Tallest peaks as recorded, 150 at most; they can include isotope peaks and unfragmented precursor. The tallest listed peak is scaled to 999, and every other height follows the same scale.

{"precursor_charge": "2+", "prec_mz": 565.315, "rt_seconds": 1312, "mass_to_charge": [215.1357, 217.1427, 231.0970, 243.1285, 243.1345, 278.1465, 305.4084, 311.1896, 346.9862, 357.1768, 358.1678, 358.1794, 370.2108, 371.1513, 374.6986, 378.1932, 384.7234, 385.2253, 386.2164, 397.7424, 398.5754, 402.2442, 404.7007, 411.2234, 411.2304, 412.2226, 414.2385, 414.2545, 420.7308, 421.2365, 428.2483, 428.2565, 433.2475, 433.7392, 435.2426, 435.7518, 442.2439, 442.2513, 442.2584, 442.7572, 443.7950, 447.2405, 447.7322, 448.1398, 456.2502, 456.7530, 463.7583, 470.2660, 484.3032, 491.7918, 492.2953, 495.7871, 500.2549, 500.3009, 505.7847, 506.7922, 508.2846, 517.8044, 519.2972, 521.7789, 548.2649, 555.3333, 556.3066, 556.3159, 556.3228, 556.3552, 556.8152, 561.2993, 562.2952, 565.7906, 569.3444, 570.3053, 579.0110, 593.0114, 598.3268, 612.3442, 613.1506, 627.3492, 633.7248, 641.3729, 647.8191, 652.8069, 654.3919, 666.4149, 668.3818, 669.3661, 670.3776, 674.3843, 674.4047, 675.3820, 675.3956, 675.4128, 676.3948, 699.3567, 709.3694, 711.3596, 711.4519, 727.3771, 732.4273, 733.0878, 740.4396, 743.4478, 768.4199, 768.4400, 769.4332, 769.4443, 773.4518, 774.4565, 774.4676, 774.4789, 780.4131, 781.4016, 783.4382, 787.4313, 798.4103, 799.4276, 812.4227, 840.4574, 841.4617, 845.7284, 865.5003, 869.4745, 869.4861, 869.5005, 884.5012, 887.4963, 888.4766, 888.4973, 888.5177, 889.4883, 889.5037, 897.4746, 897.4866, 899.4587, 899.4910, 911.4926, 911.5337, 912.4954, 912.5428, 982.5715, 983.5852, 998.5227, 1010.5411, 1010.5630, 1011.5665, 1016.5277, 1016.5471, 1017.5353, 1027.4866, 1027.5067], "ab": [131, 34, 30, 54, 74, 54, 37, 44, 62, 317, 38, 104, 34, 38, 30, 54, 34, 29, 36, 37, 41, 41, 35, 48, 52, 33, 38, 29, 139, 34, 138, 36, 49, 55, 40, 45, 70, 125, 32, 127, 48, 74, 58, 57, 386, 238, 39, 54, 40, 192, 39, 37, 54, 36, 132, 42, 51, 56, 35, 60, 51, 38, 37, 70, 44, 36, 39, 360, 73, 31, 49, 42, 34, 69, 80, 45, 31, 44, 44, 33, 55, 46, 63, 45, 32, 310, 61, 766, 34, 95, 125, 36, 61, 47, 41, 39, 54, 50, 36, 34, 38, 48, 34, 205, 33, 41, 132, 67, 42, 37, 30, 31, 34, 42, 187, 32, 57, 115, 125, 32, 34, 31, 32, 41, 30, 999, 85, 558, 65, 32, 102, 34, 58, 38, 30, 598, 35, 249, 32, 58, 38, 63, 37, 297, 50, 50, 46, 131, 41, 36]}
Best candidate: LENVIRDAVT (99%)
Modified residues: none
Formula: C48H84N14O17
Intensity explained: 50%
Bonds covered: 8 of 9
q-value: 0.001
Neutral mass: 1128.615 Da
Order not fixed by the main ion series: R6-D7
Peak identities: 561.30: y5, 674.38: y6, 773.45: y7, 887.50: y8, 1016.53: y9, 243.13: b2, 357.18: b3, 456.25: b4, 840.46: b7, 420.73: b7++, 911.49: b8, 1010.56: b9, 505.78: b9++, 869.49: y8-H2O, 435.24: y8-H2O++, 998.52: y9-H2O, 500.25: y9-NH3++, 447.24: b8-H2O++, 447.73: b8-NH3++, 215.14: a2, 428.25: a4, 982.57: a9, 556.31: p-H2O++, 442.24: int(RDAV), 358.18: b3 isotope, 421.24: b7++ isotope, 675.38: y6 isotope, 774.46: y7 isotope, 888.50: y8 isotope, 889.50: y8 2nd isotope, 912.50: b8 isotope, 1011.57: b9 isotope

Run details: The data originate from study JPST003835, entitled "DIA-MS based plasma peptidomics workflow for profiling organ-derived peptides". Sample from Mus musculus. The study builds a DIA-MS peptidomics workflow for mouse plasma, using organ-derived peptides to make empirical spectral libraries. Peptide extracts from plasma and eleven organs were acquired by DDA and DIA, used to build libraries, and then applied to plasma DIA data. The experiment did not involve protease digestion of the sample. What were the spectra measured on? timsTOF HT.